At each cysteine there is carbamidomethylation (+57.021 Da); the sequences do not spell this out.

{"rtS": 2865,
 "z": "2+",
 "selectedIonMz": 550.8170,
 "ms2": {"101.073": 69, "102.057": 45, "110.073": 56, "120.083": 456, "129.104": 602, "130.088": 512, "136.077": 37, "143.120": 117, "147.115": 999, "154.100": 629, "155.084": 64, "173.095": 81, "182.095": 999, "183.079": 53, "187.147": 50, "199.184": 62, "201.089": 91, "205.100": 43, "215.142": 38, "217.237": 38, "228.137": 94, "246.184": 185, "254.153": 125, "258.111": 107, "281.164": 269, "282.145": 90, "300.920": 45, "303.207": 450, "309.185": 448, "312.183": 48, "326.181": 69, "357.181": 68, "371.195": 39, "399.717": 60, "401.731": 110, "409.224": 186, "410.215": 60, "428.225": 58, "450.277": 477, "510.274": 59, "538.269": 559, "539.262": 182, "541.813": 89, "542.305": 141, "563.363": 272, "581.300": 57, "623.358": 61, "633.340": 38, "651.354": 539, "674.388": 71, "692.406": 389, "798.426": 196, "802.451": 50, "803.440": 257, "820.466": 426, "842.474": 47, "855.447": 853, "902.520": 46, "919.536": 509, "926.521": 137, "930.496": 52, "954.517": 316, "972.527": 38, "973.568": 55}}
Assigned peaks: -
Interpretation: none found

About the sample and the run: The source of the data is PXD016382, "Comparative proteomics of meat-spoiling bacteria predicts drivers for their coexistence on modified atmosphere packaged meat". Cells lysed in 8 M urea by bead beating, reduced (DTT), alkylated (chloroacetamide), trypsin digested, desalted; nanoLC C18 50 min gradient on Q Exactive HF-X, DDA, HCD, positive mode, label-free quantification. Proteins were cut into peptides with trypsin. These are HCD spectra acquired on Q Exactive HF-X.